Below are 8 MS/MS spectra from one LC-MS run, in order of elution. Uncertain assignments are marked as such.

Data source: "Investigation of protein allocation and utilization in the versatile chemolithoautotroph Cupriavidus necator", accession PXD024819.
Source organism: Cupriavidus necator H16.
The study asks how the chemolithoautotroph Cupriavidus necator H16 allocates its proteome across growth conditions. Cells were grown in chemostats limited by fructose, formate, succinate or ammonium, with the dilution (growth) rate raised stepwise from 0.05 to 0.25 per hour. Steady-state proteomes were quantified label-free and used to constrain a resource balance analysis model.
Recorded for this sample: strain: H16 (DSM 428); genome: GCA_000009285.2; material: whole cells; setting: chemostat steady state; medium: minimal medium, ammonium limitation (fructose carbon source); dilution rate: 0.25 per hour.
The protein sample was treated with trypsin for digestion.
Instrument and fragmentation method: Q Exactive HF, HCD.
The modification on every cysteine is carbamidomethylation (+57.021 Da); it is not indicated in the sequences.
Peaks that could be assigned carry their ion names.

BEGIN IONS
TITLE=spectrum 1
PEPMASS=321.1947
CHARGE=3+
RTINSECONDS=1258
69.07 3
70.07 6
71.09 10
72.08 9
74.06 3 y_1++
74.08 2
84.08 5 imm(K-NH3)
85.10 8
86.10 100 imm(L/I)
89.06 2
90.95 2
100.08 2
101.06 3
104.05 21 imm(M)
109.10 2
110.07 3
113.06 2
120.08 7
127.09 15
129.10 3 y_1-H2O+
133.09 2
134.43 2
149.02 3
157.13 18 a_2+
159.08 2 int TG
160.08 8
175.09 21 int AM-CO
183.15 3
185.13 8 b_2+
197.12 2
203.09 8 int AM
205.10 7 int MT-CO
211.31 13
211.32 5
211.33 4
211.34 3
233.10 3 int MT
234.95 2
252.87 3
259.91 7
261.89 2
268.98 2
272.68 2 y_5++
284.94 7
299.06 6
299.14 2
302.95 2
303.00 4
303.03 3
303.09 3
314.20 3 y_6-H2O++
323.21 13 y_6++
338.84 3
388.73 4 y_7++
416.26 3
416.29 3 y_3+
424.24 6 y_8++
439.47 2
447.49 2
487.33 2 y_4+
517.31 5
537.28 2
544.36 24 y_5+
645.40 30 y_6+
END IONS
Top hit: LAMTGAIRK at M+1
Confidence: 99%

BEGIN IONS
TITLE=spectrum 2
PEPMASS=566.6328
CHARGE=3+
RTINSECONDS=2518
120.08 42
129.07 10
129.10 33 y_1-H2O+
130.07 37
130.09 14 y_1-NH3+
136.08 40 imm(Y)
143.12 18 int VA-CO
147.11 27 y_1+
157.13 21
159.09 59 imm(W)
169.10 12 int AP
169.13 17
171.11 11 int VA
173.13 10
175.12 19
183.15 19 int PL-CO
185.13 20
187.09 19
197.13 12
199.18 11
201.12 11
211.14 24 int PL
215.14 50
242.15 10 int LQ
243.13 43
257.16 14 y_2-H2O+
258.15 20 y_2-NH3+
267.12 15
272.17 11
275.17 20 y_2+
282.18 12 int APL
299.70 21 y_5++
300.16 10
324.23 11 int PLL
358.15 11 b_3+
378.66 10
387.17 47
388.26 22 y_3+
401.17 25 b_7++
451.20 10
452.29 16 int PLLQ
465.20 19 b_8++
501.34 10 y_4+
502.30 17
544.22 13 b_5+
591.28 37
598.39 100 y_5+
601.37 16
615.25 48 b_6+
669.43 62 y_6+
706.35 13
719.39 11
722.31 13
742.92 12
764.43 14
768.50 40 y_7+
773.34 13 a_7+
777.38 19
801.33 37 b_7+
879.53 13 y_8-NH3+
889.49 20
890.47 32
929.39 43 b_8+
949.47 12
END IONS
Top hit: GYHGEAWQVAPLLQK at M+1
Confidence: 99%

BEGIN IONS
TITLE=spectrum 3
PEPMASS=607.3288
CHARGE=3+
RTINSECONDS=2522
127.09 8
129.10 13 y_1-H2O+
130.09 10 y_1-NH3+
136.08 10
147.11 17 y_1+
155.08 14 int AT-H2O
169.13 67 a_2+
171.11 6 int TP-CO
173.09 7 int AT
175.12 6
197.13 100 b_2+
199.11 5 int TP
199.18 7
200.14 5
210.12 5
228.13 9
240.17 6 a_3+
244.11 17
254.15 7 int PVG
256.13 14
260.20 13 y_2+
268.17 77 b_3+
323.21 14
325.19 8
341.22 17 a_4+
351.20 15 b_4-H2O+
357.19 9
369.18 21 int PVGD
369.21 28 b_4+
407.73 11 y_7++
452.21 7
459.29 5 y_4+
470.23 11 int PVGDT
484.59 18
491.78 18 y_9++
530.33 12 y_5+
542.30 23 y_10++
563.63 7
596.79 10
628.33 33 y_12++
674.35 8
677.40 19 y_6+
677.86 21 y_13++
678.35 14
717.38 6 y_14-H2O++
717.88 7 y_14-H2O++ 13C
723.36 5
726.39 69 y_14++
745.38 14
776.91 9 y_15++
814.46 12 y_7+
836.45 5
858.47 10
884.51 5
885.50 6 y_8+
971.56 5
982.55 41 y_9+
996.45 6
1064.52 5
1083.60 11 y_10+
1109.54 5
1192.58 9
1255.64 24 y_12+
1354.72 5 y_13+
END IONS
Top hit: (+26.02)-LGATPVGDTPAHFAAQIK
Confidence: 85%

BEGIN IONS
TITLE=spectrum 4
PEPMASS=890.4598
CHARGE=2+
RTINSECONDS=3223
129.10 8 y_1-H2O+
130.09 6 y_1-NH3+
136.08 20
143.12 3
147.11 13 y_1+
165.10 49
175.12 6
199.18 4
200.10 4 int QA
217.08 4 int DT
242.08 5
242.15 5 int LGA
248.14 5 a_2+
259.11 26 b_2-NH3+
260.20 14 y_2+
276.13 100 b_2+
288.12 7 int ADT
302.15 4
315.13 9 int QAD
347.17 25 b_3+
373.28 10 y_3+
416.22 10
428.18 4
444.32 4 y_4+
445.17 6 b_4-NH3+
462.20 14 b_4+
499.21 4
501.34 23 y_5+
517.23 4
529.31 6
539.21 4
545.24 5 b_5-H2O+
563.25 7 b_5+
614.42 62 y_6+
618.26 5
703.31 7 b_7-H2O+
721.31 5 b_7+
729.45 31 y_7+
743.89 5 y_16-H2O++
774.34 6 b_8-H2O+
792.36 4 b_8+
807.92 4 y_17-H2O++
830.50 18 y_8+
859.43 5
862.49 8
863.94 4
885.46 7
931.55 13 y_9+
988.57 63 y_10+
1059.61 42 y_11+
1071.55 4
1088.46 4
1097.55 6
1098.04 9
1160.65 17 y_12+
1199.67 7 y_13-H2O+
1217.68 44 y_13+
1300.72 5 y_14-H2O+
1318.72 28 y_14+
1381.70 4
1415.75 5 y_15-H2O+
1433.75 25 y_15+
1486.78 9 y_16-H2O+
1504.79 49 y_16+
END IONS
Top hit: FQADTGTAGTTN(+0.98)LGALLK
Confidence: 99%

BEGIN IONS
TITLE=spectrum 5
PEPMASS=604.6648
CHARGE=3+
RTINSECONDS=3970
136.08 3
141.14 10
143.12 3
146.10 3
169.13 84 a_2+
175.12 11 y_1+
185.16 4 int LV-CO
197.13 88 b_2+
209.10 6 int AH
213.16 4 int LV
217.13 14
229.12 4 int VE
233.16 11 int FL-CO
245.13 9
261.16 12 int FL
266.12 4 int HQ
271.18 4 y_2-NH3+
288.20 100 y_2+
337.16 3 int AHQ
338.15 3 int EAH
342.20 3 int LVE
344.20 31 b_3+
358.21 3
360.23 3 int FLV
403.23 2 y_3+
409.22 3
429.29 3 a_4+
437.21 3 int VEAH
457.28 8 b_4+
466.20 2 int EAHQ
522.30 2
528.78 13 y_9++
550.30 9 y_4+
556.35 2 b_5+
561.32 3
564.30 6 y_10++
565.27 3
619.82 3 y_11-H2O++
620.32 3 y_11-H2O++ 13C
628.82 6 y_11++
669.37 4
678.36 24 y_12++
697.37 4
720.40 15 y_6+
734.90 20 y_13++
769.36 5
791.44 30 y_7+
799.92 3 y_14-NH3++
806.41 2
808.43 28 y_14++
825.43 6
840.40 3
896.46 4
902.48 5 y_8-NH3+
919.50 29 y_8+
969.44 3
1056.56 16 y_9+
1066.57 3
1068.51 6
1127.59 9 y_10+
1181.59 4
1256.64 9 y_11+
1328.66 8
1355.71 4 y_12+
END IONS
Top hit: (+26.02)-VAFLVEAHQAGIFDIR
Confidence: 80%

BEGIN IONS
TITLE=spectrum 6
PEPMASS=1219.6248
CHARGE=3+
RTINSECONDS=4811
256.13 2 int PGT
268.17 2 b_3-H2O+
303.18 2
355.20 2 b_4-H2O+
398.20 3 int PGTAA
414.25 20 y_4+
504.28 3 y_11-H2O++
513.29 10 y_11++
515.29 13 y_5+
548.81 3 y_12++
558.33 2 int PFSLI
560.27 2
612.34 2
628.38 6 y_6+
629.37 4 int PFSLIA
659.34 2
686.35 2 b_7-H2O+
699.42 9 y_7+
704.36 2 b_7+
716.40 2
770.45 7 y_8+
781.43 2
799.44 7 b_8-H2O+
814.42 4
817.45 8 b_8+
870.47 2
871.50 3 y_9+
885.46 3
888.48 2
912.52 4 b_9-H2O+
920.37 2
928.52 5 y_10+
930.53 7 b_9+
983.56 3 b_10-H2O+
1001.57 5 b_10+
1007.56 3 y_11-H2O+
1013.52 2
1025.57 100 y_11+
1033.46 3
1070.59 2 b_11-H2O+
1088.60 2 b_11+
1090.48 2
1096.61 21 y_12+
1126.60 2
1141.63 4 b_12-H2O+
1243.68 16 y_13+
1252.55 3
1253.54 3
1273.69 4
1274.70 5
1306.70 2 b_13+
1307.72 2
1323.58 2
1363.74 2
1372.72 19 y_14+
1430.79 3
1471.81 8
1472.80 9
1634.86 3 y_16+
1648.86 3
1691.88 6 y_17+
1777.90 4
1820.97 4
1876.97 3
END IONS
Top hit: AITSPFSLIASAFGGGGGEELGYVEFAPGTAALTPAAR at M+3
Confidence: 99%

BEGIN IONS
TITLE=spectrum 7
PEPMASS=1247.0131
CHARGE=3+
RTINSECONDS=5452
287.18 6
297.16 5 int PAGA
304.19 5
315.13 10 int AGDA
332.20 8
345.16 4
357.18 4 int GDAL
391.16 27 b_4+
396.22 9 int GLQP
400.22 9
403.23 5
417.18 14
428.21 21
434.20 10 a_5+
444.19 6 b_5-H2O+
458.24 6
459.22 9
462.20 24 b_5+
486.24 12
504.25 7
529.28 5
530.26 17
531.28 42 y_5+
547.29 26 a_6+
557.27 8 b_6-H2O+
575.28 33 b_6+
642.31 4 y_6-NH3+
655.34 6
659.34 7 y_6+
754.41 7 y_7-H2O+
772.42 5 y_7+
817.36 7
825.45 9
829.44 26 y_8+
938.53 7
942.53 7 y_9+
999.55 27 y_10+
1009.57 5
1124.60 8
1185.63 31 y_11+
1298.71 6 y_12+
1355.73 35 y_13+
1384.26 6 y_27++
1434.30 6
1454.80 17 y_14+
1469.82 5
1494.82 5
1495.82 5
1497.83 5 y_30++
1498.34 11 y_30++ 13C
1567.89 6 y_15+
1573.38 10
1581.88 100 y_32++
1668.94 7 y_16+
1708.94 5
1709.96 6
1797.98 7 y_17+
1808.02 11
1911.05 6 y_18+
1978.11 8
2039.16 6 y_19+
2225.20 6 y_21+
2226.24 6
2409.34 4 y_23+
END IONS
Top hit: FAGDALPAGAVSTAVALADKLETLVGIWGIGLQPTGEK at M+2
Confidence: 99%

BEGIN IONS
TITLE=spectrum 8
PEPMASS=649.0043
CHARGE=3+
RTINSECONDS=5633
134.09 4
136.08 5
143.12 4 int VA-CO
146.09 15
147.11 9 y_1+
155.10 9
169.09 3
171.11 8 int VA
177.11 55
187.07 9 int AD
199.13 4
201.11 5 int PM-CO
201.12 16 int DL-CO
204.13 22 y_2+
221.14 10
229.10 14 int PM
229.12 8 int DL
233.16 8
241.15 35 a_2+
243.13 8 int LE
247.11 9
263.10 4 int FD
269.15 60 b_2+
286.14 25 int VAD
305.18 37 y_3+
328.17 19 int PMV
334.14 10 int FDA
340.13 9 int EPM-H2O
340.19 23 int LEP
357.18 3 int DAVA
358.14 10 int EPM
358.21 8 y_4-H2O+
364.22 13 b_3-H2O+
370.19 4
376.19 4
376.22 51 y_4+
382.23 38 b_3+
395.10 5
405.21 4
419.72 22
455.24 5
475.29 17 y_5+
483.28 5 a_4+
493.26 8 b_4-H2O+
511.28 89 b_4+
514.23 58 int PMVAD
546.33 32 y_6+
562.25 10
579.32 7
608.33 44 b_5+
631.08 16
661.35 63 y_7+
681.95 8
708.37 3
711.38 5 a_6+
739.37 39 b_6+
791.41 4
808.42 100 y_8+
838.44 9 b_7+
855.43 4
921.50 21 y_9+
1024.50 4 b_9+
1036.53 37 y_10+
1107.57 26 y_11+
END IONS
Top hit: (+26.02)-ELLEPMVADLFDAVATGK
Confidence: 90%